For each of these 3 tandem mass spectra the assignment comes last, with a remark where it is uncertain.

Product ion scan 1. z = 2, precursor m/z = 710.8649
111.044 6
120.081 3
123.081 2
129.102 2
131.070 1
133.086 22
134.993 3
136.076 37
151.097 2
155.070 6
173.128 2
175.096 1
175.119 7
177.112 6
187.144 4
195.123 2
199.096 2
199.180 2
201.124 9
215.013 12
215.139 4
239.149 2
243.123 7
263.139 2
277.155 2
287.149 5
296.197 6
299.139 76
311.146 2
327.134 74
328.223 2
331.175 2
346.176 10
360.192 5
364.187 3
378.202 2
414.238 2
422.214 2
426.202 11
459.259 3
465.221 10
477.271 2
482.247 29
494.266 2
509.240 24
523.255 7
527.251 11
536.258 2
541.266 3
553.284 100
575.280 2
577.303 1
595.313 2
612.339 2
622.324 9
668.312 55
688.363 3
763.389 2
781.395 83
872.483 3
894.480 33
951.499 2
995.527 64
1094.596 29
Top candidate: YYVTIIDAPGH[Oxidation]R
Chance of being right: 0.40
Next best: YYVTIIDAP[Oxidation]GHR (confidence 0.35)
Too few site-determining ions to place the modification firmly.
Fragment assignments (top candidate): 175.12: y1, 482.25: y4, 553.28: y5, 668.31: y6, 781.40: y7, 894.48: y8, 995.53: y9, 1094.60: y10, 327.13: b2, 426.20: b3, 527.25: b4, 311.15: y2-NH3, 465.22: y4-NH3, 536.26: y5-NH3, 763.39: y7-H2O, 509.24: b4-H2O, 622.32: b5-H2O, 299.14: a2, 173.13: internal-VT-CO, 187.14: internal-TI-CO, 201.12: internal-VT, 215.14: internal-TI, 263.14: internal-YV, 328.22: internal-TII, 346.18: internal-YVT-H2O, 364.19: internal-YVT, 477.27: internal-YVTI, 136.08: Y immonium

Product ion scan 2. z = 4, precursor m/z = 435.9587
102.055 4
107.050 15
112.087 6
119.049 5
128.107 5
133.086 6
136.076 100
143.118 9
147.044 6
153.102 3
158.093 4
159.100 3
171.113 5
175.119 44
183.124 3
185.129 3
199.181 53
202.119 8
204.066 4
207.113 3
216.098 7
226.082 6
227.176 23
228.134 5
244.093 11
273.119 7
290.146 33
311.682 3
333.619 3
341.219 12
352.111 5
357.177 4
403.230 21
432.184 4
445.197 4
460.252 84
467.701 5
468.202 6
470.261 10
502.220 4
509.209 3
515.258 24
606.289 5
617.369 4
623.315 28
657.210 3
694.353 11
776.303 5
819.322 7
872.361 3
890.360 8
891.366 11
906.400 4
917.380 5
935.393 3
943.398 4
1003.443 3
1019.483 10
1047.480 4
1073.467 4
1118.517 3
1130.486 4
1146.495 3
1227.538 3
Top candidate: not identified

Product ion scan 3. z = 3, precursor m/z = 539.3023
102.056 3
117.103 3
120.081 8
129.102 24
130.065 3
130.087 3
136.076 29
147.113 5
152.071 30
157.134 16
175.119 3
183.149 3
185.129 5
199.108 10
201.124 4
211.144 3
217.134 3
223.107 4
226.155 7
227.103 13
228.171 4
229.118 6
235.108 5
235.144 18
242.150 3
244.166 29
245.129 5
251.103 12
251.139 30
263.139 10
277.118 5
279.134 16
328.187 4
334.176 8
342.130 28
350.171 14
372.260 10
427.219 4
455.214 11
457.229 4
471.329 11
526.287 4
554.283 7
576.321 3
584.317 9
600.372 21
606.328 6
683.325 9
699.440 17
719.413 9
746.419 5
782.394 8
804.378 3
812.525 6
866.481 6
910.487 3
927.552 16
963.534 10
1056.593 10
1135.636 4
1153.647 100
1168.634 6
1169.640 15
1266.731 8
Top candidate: not identified

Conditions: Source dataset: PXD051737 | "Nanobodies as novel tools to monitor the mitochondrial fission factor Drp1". Source species: Homo sapiens. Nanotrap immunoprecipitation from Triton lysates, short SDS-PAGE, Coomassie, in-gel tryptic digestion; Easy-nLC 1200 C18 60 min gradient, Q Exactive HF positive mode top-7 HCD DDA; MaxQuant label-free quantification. Proteolytic enzyme: trypsin. Run on Q Exactive HF. Fragments with a clear isotope pattern were recalculated as singly charged ions.